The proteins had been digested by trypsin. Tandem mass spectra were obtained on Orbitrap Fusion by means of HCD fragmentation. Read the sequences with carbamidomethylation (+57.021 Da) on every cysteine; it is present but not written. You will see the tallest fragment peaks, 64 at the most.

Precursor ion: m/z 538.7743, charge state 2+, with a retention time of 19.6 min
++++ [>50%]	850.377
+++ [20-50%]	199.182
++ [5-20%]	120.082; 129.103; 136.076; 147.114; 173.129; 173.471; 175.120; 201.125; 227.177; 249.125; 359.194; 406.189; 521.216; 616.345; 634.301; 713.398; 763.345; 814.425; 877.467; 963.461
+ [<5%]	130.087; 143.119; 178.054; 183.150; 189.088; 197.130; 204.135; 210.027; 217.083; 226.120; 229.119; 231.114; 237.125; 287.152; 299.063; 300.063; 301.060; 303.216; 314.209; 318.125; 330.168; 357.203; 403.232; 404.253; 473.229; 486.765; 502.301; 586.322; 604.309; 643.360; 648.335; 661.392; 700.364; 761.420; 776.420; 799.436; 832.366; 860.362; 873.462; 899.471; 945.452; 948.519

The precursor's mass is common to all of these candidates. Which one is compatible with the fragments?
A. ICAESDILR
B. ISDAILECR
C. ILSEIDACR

Answer: C
The b and y ions that match come to 2 for A, 3 for B and 9 for C.

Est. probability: 99%
Fragment annotation:
- y7+, 850.377
- a2+, 199.182
- y5+, 634.301
- int(LS-CO), 173.129
- y4+, 521.216
- y8+, 963.461
- y3+, 406.189
- b2+, 227.177
- y6+, 763.345
- int(LS), 201.125
- y1+, 175.120
- int(SE), 217.083
- y7-H2O+, 832.366
- y2-NH3+, 318.125
- int(ID), 229.119
- int(LSE), 330.168
- int(SE-CO), 189.088
- y8-H2O+, 945.452
- y8-H2O++, 473.229
- b3+, 314.209